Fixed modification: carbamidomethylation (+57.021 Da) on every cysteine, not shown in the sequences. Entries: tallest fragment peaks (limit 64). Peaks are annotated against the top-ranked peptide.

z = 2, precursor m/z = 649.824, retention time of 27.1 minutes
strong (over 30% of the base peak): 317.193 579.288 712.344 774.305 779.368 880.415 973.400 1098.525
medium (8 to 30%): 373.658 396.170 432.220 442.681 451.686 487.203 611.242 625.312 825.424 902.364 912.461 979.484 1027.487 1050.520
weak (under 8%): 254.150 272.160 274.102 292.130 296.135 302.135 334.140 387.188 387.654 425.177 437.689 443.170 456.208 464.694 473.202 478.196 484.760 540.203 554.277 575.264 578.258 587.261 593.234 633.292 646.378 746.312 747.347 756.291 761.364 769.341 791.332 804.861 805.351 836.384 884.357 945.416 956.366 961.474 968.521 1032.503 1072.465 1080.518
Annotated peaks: b3-H2O+ (254.150) | b3+ (272.160) | internal ADS (274.102) | b4+ (387.188) | b5-H2O+ (456.208) | y4+ (554.277) | y5+ (625.312) | y6+ (712.344) | y7+ (825.424) | y8+ (912.461) | y9+ (1027.487) | y10-H2O+ (1080.518) | y10+ (1098.525)
Possible identities: {"TVADSLSATFMR": "99%"}
Modified residues: none
Molecular formula: C55H91N15O19S
Share of listed intensity explained: 26%
Cleavages seen: 7 of 11
Protein: ATPase, AAA family (MXAN_5666, Q1D0L9)
Position in protein: 66-77
Organism: Myxococcus xanthus

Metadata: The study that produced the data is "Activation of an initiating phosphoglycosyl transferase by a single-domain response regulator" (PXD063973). The sample derives from Myxococcus xanthus DK 1622. The sample: strain: DK1622 background; material: cells. Proteolytic enzyme: trypsin. Tandem mass spectra were obtained on Orbitrap Exploris 480 by means of HCD fragmentation.